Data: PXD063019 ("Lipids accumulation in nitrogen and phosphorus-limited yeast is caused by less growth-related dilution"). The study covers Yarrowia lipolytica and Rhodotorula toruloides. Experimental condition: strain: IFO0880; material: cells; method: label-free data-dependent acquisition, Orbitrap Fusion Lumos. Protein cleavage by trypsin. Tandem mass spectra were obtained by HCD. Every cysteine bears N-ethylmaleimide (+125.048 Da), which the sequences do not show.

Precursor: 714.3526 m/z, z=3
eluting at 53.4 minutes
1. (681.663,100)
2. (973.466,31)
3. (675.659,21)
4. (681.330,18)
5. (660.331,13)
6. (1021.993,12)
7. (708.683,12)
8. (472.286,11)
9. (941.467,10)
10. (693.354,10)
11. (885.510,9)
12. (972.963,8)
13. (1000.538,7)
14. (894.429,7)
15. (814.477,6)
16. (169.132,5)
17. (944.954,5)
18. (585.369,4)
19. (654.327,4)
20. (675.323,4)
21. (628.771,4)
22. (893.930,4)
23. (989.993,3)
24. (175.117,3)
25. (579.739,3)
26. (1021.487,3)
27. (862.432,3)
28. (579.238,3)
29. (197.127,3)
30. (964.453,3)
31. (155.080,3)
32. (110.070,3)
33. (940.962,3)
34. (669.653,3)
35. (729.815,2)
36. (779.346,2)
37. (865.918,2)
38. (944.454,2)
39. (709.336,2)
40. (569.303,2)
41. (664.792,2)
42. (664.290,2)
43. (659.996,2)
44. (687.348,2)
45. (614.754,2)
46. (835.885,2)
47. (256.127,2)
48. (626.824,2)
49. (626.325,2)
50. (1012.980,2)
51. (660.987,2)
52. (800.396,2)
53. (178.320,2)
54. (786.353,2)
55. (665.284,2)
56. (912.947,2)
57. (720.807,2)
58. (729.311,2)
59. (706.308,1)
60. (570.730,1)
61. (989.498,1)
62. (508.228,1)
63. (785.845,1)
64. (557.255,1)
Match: VPGTGMM[Oxidation]VTNHDATQLPSLR
Match probability: 0.55
Other candidates: VPGTGM[Oxidation]MVTNHDATQLPSLR (confidence 0.40)
Positional isomers that this scan does not fully resolve.
Precursor neutral mass: 2140.036 Da
Fragment matches (first sequence):
110.070 H immonium
169.132 a2
175.117 y1
197.127 b2
256.127 internal PGT
472.286 y4
569.303 y10++
585.369 y5
626.325 y11++
626.824 y11++ 13C
628.771 b12++
664.290 b13++
664.792 b13++ 13C
681.330 y19+++
706.308 b14-NH3++
708.683 parent-NH3+++
814.477 y7
885.510 y8
893.930 y16++
894.429 y16++ 13C
940.962 y18-CH4SO++
944.454 y17++
964.453 y18-NH3++
972.963 y18++
1000.538 y9
1012.980 y19-NH3++
1021.487 y19++